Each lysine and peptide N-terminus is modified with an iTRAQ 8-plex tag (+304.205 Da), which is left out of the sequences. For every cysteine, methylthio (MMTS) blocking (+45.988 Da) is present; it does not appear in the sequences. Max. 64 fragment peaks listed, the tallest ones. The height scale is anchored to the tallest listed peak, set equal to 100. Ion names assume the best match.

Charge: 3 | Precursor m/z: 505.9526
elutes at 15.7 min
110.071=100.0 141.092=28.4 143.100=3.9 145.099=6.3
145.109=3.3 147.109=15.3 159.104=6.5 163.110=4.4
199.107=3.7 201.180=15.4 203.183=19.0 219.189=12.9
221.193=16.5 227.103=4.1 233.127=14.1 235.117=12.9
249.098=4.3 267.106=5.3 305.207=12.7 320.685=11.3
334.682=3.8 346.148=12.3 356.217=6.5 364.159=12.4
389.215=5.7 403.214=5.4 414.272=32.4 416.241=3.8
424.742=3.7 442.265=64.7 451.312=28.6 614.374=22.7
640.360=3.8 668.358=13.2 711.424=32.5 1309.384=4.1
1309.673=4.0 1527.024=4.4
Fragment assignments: 110.071 imm. H, 235.117 HP internal, 267.106 EH internal, 305.207 cleaved tag, 334.682 b3++, 346.148 PEH-H2O internal, 356.217 y3++, 364.159 PEH internal, 403.214 b4++, 414.272 a1, 424.742 y4++, 442.265 b1, 451.312 y1, 614.374 y2, 640.360 a3, 668.358 b3, 711.424 y3
Putative peptide: HPEHPYK [98%]
Theoretical neutral mass: 1514.8455 Da
Precursor error: -6.3 ppm
Explained intensity: 66%
Neutral mass: 1514.836 Da

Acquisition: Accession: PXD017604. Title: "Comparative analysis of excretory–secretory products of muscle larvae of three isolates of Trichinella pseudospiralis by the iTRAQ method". Source organism: Trichinella pseudospiralis. Excretory-secretory products of muscle larvae from three geographic isolates of Trichinella pseudospiralis (Russia, USA, Australia) were compared by iTRAQ-based quantitative proteomics. Each isolate was labelled with two iTRAQ channels, and all six were pooled, so every run holds all isolates. Recorded for this sample: material: excretory-secretory products of muscle larvae; time: muscle larva stage; isolates mixed: USA, Australia, Russia (2 channels each). The digestion used trypsin. The measurements were made on Q Exactive.